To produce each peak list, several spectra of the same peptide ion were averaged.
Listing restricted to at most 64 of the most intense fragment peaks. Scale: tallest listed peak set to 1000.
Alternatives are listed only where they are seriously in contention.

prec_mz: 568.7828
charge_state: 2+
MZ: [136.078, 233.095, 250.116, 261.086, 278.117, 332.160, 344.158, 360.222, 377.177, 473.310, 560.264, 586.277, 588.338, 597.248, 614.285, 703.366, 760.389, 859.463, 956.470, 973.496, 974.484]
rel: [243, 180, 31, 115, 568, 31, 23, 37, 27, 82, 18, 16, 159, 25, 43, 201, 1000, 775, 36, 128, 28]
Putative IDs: {"YNVGDDLNVK": "99%"}
Modifications: none
Explained intensity: 92%
Cleavages seen: 7 of 9
Order not shown by the fragments: N8-K10
Ion assignments: y3 (360.222), y4 (473.310), y5 (588.338), y6 (703.366), y7 (760.389), y8 (859.463), y9 (973.496), b2 (278.117), b3 (377.177), y9-NH3 (956.470), b2-NH3 (261.086), a2 (250.116), parent-NH3++ (560.264), immonium Y (136.078), y9 13C (974.484)

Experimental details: Material from Zea mays was analysed. Tandem mass spectra were obtained by CID.